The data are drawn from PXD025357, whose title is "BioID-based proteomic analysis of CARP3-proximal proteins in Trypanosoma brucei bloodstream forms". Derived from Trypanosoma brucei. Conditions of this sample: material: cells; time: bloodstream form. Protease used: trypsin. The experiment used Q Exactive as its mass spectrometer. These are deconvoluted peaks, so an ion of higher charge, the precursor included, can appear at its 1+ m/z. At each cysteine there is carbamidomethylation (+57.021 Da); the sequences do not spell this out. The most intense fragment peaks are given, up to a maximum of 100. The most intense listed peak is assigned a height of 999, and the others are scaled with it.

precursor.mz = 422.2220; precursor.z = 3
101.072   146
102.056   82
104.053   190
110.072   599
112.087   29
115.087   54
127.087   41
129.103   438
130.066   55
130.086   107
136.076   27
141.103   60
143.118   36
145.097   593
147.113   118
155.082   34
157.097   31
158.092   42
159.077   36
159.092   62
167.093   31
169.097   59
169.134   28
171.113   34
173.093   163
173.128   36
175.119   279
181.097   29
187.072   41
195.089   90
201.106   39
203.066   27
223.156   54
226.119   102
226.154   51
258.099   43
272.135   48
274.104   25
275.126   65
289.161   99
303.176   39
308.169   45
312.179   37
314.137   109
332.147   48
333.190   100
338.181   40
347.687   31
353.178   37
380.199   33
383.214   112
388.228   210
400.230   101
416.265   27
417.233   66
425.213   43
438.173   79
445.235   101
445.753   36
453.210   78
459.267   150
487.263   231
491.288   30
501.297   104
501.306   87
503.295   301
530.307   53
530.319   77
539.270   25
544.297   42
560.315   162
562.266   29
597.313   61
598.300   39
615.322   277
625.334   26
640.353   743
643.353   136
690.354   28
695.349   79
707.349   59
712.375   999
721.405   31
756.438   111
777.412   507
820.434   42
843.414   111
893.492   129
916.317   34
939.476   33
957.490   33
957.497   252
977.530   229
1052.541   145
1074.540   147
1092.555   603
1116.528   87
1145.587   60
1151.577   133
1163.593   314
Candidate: TADSLHHSLQR, 0.90
Formula: C52H85N19O18
Calculated monoisotopic mass: 1263.6320 Da
Bonds covered: 10 of 10
Stretches of unproven order: none
Assignments:
- 175.119: y1 +R
- 303.176: y2 +Q
- 416.265: y3 +L
- 503.295: y4 +S
- 640.353: y5 +H
- 777.412: y6 +H
- 445.753: y7++ +L
- 977.530: y8 +S
- 1092.555: y9 +D
- 1163.593: y10 +A
- 173.093: b2 +TA
- 158.092: y1-NH3
- 1074.540: y9-H2O
- 1145.587: y10-H2O
- 155.082: b2-H2O
- 145.097: a2
- 274.104: internal-ADS
- 338.181: internal-SLH
- 453.210: internal-DSLH
- 101.072: imm(Q)
- 110.072: imm(H)
- 112.087: imm(R-NH3)